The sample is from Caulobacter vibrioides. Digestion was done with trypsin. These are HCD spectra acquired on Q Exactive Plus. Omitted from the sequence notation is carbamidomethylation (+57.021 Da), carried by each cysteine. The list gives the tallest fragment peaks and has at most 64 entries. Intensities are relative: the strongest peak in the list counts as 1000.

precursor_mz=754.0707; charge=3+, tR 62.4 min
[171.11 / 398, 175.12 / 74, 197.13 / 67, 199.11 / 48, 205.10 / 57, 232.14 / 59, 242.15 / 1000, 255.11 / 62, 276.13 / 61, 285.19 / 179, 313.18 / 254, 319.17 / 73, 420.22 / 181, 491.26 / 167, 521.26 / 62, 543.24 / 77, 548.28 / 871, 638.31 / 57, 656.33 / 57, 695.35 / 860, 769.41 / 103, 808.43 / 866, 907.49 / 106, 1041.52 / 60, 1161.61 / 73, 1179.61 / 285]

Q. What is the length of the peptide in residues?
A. Its length is 23 residues.

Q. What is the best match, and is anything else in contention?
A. GLAAPETNTLIGNTVLFGATSGR [99%]

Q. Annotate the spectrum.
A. y1 = 175.12, y2 = 232.14, y3 = 319.17, y4 = 420.22, y5 = 491.26, y6 = 548.28, y7 = 695.35, y8 = 808.43, y9 = 907.49, y12 = 1179.61, b2 = 171.11, b3 = 242.15, b4 = 313.18, y12-H2O = 1161.61, a4 = 285.19, internal FG = 205.10, internal FGA = 276.13, internal PETNT = 543.24, internal PETNTL = 656.33

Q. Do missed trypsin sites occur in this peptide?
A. No, none.

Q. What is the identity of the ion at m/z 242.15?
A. For m/z 242.15, the assignment is b3: the first 3 residues (GLA), charge 1+.

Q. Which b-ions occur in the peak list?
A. b2, b3 and b4.